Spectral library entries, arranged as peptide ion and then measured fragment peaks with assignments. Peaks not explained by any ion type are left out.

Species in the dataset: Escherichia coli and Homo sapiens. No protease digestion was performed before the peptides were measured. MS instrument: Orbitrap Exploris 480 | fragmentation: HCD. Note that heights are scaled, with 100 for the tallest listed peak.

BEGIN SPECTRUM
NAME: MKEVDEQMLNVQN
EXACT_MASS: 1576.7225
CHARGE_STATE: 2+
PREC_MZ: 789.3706
133.061, 27 = y1
186.124, 27 = internal-NV-CO
214.118, 20 = internal-NV
228.134, 56 = internal-LN
243.109, 100 = y2-H2O
244.092, 69 = y2-NH3
260.142, 14 = b2
261.119, 77 = y2
327.204, 8 = internal-LNV
342.178, 16 = y3-H2O
343.161, 12 = y3-NH3
359.173, 11 = internal-MLN
360.189, 13 = y3
373.138, 12 = internal-DEQ
389.188, 15 = b3
458.240, 7 = internal-MLNV
474.230, 7 = y4
488.255, 17 = b4
504.173, 8 = internal-DEQM
587.311, 7 = y5
603.279, 20 = b5
609.777, 11 = b10 2+
659.311, 12 = b11 2+
715.335, 8 = y12-NH3 2+
842.368, 10 = b7-H2O
843.359, 8 = b7-NH3
860.383, 37 = b7
991.423, 49 = b8
1086.500, 6 = b9-H2O
1104.507, 36 = b9
1201.527, 13 = b10-NH3
1218.552, 57 = b10
1300.604, 9 = b11-NH3
1317.619, 35 = b11
END SPECTRUM
Estimated confidence: 98%

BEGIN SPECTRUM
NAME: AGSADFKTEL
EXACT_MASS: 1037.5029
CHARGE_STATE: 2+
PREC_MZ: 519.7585
120.081, 62 = F immonium
129.066, 46 = b2
132.102, 78 = y1
198.088, 58 = b3-H2O
216.098, 47 = b3
243.134, 26 = y2-H2O
269.125, 22 = b4-H2O
475.235, 19 = y9-H2O 2+
490.289, 41 = y4
637.354, 58 = y5
734.379, 16 = y6-H2O
752.381, 100 = y6
823.416, 34 = y7
910.458, 18 = y8
967.474, 22 = y9
END SPECTRUM
Estimated confidence: 99%